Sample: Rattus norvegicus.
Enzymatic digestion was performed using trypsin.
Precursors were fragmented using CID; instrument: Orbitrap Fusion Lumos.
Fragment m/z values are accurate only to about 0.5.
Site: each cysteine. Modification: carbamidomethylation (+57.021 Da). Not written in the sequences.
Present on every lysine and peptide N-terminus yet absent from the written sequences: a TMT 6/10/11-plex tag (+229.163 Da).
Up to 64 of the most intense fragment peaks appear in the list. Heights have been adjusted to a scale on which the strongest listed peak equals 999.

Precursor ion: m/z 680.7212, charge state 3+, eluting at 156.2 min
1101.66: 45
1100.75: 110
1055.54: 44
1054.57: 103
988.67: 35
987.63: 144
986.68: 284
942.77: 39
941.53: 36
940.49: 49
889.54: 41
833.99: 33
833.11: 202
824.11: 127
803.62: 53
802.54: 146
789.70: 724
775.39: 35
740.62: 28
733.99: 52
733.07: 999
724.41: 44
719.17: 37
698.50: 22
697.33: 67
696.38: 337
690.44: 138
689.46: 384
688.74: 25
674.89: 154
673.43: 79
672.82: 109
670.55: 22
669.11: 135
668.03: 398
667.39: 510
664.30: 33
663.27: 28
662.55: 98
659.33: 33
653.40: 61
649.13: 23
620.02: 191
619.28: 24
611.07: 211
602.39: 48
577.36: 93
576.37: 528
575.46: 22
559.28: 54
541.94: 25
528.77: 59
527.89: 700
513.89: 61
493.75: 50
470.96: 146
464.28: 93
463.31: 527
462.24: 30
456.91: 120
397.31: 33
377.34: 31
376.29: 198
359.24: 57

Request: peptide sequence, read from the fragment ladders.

The neutral mass is 2039.142 Da for the 3+ precursor at m/z 680.7212.

y ions read from the C-terminal end; the starting point is water plus a proton (19.018):
y1 376.29: +357.27 = K(+229.16)
y2 463.31: +87.02 = S
y3 576.37: +113.06 = L/I
y4 689.46: +113.09 = L/I
y5 802.54: +113.08 = L/I
y6 889.54: +87.00 = S
y7 986.68: +97.14 = P
y8 1100.75: +114.07 = N
What remains between the final y ion and the whole peptide (MH+)? 939.40 = a gap, left open

b series, read from the N-terminus, starting from a proton (1.007):
b(n) 559.28: +558.27 = a gap, left open
b(n) 696.38: +137.10 = H
b(n) 940.49: +244.11 = possibly D + E, or F + P, or L/I + M, or M(+15.99) + P (order not shown)
b(n) 1054.57: +114.08 = N

These steps get as far as [gap 558.27]H[gap 244.11]NPSLLLSK, leaving the gaps open. L is written for L/I.

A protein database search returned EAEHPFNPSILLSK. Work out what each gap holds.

558.27 Da is (tmt)-EAE, whose residues add up to 558.285.
244.11 Da is PF, whose residues add up to 244.121.
Calculated mass 2039.146 Da; observed 2039.142 Da.

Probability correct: 99%
Fragment annotation:
ion	m/z
b11++	733.07
b12++	789.70
b7++	527.89
y3	576.37
y2	463.31
b10-H2O++	667.39
y4	689.46
b4	696.38
y7	986.68
b13++	833.11
y1	376.29
b9++	620.02
prec-H2O+++	674.89
y5	802.54
b6++	470.96
y7 isotope	987.63
y4 isotope	690.44
b13-H2O++	824.11
y8	1100.75
y10++	672.82
b7	1054.57
y3 isotope	577.36
y2 isotope	464.28
b4 isotope	697.33
b3	559.28
y5 isotope	803.62
y7++	493.75
b6	940.49
y8 isotope	1101.66
b7 isotope	1055.54
y6	889.54
b6 isotope	941.53
b5-H2O	775.39
b5++	397.31
y1 isotope	377.34